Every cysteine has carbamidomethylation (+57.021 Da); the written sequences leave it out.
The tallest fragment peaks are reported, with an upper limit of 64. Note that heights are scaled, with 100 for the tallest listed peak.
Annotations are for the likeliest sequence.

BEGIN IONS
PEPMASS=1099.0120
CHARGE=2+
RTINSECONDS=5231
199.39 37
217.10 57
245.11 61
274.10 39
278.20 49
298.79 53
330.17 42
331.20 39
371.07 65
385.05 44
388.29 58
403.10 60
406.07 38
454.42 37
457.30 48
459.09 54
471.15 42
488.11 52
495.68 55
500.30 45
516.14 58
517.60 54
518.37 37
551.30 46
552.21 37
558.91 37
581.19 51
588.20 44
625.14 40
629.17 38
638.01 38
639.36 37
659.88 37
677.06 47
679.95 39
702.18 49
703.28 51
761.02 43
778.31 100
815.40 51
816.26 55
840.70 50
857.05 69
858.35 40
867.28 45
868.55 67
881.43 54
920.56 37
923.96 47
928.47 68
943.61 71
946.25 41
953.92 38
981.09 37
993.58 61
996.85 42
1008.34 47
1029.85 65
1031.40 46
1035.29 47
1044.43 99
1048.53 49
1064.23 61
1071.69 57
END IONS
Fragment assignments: 928.47 [y8], 403.10 [b4], 388.29 [y3], 516.14 [b5], 815.40 [y7], 385.05 [b4-H2O], 588.20 [y5]
Assignment: SAEDLTDGSYDDILNAEQLK
Est. probability: 0.90
Runners-up: n/a
Chemical formula: C92H145N23O39; Calculated monoisotopic mass: 2196.0070 Da; Error: +1.1 ppm; Intensity explained: 12%; Backbone bonds with an ion: 6 of 19; Species: Mus musculus; Observed mass: 2196.009 Da

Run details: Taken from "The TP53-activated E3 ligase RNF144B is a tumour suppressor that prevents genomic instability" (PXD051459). Organism: Mus musculus. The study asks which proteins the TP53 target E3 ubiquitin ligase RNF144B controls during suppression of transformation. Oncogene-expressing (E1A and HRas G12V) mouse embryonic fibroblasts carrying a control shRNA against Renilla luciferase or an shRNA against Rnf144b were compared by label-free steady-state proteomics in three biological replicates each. Sample conditions: material: oncogene-expressing (E1A, HRas G12V) mouse embryonic fibroblasts; genotype: control shRNA (Renilla); medium: DMEM with 10% FBS. The sample was digested using trypsin. Acquisition details: instrument Orbitrap Eclipse, fragmentation HCD. Low-resolution MS/MS; allow 0.5 m/z on fragment masses.